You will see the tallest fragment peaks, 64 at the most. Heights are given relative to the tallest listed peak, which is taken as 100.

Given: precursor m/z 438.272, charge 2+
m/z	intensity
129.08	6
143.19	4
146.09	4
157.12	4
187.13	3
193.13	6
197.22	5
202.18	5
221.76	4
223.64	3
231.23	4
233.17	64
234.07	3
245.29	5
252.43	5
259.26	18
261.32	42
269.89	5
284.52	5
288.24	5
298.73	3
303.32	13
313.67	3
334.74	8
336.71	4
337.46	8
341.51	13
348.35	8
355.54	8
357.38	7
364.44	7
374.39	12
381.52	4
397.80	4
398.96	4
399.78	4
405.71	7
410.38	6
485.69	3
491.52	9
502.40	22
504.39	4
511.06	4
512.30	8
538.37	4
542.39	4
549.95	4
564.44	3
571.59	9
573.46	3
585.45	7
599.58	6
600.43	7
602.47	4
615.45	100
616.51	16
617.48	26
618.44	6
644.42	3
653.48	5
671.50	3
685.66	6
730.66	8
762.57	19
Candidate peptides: {"M[+15.9949]ILKLLE": "55%"}
Precursor neutral mass: 874.529 Da
Assignments: 233.17 [a2]; 261.32 [y2 or b2]; 374.39 [y3 or b3]; 502.40 [y4 or b4]; 615.45 [y5]; 616.51 [y5 isotope]

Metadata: Organism(s): Sus scrofa domesticus. The study characterises the proteomes of boar epididymal spermatozoa, ejaculated spermatozoa and seminal plasma to identify seminal plasma proteins bound to ejaculated sperm. Pooled samples from several boars were separated by SDS-PAGE into 20 gel bands each, and each band was analysed by nanoLC-MS/MS, in technical triplicate for the sperm samples. Cleaved with trypsin. Setup: LTQ Orbitrap Velos, CID. Fragment m/z values are accurate only to about 0.5.